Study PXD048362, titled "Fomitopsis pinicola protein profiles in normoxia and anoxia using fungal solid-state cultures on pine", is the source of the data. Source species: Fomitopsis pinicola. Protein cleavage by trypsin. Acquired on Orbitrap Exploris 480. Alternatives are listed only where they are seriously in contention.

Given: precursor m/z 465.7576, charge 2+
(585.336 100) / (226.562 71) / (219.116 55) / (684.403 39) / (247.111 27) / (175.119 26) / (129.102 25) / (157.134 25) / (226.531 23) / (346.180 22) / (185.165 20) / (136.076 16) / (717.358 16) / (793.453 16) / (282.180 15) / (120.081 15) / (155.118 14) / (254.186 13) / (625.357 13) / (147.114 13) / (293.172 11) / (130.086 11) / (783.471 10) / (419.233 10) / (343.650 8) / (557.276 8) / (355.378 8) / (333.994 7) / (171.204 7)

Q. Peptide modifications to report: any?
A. Yep: oxidation on M1.

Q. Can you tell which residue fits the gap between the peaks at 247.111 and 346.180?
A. They sit 99.069 apart, and that matches valine (V) (residue mass 99.068).

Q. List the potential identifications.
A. M(ox)VVPEALR - confident, 99%

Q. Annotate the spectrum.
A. 585.336 y5, 219.116 a2, 684.403 y6, 247.111 b2, 175.119 y1, 346.180 b3, 282.180 b3-CH4SO, 293.172 y5++, 783.471 y7